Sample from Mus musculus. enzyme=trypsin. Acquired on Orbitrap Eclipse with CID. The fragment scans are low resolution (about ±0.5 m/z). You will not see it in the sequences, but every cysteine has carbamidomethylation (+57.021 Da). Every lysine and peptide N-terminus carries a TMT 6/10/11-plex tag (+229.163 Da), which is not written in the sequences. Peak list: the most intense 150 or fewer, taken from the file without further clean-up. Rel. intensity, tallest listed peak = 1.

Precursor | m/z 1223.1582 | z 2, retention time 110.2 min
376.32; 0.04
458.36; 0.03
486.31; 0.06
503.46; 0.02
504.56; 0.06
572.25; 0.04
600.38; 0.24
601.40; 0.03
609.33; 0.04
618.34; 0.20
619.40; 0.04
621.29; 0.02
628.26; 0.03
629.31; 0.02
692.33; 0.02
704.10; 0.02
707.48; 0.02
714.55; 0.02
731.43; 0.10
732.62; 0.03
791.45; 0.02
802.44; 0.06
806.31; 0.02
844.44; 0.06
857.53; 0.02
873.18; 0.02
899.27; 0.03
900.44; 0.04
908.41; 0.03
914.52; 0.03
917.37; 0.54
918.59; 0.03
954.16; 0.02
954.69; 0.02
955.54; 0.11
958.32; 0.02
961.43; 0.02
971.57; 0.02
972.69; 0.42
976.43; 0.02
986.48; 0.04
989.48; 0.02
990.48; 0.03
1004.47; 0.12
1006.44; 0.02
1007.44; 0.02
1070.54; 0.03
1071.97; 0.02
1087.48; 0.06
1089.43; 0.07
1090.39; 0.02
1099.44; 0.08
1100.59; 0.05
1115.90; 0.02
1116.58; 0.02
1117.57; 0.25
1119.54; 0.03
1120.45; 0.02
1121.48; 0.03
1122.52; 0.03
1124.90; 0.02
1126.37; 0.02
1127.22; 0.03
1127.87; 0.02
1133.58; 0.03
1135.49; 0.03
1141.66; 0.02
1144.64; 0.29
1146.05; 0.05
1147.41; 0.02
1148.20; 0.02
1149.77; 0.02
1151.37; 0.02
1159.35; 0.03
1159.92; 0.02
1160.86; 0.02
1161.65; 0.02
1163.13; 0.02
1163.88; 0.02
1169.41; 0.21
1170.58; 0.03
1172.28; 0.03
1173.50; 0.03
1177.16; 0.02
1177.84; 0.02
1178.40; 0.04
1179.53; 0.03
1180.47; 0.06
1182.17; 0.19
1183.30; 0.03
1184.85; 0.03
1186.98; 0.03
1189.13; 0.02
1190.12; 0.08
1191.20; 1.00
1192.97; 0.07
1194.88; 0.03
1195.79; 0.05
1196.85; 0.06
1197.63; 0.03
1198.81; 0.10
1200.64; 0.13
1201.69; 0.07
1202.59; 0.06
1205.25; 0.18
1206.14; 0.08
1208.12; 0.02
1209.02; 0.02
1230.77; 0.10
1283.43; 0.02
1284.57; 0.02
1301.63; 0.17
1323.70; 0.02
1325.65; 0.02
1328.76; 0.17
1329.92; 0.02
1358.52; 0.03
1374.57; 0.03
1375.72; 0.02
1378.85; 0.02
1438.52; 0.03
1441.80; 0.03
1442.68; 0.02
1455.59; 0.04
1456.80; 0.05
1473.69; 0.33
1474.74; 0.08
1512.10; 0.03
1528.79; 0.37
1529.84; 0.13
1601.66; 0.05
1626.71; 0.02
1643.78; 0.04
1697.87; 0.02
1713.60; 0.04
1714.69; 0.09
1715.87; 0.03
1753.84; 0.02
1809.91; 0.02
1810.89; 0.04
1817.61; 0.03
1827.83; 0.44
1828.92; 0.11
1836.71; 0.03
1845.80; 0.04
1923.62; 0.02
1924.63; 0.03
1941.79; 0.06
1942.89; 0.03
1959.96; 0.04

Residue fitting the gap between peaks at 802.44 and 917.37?
The difference is 114.93, which corresponds to aspartate (D), residue mass 115.03.

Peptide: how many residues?
17 residues in total.

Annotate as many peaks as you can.
376.32 -> y1, 572.25 -> a3, 600.38 -> b3 or y3-H2O, 618.34 -> y3, 619.40 -> y3 isotope, 731.43 -> y4, 732.62 -> y4 isotope, 802.44 -> b4, 844.44 -> y5, 900.44 -> b5-NH3, 917.37 -> b5, 955.54 -> y6-NH3, 972.69 -> y6, 976.43 -> a6, 986.48 -> b6-H2O, 1004.47 -> b6, 1070.54 -> y7-NH3, 1089.43 -> a7, 1099.44 -> b7-H2O, 1117.57 -> b7, 1144.64 -> y8, 1230.77 -> b8, 1284.57 -> b9-NH3, 1301.63 -> b9, 1328.76 -> y10, 1329.92 -> y10 isotope, 1441.80 -> y11, 1442.68 -> y11 isotope, 1455.59 -> b11-H2O, 1473.69 -> b11, 1474.74 -> b11 isotope, 1528.79 -> y12, 1529.84 -> y12 isotope, 1601.66 -> b12, 1714.69 -> b13, 1715.87 -> b13 isotope, 1809.91 -> b14-H2O, 1810.89 -> b14-NH3, 1827.83 -> b14, 1959.96 -> y15

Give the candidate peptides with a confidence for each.
1) QQNW(ox)DSLIAGDQLINQK | 0.90

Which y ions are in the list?
y1, y3, y4, y5, y6, y8, y10, y11, y12 and y15.